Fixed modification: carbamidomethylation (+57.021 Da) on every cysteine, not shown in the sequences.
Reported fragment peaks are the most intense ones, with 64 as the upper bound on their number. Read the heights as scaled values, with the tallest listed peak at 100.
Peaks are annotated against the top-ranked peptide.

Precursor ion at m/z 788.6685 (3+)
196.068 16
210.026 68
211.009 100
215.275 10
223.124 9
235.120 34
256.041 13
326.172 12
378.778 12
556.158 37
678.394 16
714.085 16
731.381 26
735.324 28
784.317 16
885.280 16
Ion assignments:
  735.324 b12++
ID: M(ox)HERTHSGEKPYECNQCGK (confidence 60%)
Precursor neutral mass: 2362.984 Da

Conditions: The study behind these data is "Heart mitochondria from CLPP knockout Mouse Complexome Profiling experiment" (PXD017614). The sample is from Mus musculus. Sample conditions: material: heart mitochondria; extract: digitonin, BN-PAGE gel slices. Peptides were generated by digestion with trypsin. MS/MS acquired on Q Exactive. Fragment m/z values are singly charged equivalents where a charge could be assigned, and as recorded otherwise.